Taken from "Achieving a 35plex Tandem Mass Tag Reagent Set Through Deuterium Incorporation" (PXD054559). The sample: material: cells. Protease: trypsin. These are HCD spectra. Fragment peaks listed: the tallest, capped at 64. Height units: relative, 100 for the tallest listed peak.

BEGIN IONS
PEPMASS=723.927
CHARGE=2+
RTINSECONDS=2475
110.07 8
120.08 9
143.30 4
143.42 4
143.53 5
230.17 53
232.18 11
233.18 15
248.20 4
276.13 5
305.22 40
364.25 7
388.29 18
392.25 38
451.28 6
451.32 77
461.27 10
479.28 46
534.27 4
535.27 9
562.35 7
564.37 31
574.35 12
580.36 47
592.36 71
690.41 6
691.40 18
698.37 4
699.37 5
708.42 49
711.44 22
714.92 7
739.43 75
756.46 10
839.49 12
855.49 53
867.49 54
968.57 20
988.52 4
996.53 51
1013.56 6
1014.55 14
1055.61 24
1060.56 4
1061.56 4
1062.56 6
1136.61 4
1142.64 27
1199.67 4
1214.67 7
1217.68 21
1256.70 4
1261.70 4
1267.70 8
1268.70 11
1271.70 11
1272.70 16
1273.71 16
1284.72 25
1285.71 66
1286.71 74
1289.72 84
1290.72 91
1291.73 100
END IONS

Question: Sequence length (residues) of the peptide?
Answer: 7 residues long.

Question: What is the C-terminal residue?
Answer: Lysine [K].

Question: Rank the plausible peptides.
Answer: [TMTpro]-SSLFQEK[TMTpro]
Confidence: almost certain, 99%

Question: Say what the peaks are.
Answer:
m/z 120.08: imm. F
m/z 276.13: int. FQ
m/z 305.22: intact tag
m/z 364.25: a1
m/z 392.25: b1
m/z 451.28: a2
m/z 451.32: y1
m/z 461.27: b2-H2O
m/z 479.28: b2
m/z 562.35: y2-H2O
m/z 564.37: a3
m/z 574.35: b3-H2O
m/z 580.36: y2
m/z 592.36: b3
m/z 690.41: y3-H2O
m/z 691.40: y3-NH3
m/z 708.42: y3
m/z 711.44: a4
m/z 714.92: prec-H2O^2
m/z 739.43: b4
m/z 839.49: a5
m/z 855.49: y4
m/z 867.49: b5
m/z 968.57: y5
m/z 996.53: b6
m/z 1055.61: y6

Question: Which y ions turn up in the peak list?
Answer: y1, y2, y3, y4, y5 and y6.

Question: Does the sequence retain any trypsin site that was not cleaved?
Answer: Zero.

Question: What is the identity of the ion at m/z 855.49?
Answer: The annotation at m/z 855.49 is y4, which stands for the last 4 residues (FQEK), charge 1+.